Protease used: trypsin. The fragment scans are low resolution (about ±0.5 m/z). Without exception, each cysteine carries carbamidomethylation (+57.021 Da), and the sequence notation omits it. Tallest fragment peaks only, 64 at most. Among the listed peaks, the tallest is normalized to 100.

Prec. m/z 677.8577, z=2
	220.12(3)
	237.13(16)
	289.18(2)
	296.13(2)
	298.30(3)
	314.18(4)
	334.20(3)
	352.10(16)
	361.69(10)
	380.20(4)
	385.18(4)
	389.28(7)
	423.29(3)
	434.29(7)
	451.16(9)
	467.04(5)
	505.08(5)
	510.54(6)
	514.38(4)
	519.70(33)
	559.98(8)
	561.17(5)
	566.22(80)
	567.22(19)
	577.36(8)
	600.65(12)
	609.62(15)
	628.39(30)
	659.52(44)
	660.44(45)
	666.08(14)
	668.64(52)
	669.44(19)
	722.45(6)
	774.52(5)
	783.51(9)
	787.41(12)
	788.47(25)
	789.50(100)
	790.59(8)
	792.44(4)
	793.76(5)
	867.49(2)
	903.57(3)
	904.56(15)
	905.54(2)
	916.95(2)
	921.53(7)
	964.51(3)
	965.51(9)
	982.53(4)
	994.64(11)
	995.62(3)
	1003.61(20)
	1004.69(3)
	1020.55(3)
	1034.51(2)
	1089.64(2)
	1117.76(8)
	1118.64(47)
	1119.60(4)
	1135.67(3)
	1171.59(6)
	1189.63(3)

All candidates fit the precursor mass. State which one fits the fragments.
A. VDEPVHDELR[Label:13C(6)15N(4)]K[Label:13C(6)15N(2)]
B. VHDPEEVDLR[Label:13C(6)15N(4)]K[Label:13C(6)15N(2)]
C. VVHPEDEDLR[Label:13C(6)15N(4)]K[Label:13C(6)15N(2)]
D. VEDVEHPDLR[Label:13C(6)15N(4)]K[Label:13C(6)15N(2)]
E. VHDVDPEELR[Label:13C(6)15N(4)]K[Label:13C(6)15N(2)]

E, sequence VHDVDPEELR[Label:13C(6)15N(4)]K[Label:13C(6)15N(2)]. Matched ions (b and y): 6 for A, 12 for B, 7 for C, 6 for D and 15 for E.

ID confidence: 99%
Annotation:
237.13: b_2
334.20: b_3-H2O
352.10: b_3
423.29: a_4
434.29: y_3
451.16: b_4
559.98: y_9++
566.22: b_5
567.22: b_5 iso1
628.39: y_10++
668.64: precursor-H2O++
789.50: y_6
790.59: y_6 iso1
792.44: b_7
904.56: y_7
905.54: y_7 iso1
921.53: b_8
1003.61: y_8
1004.69: y_8 iso1
1034.51: b_9
1118.64: y_9
1119.60: y_9 iso1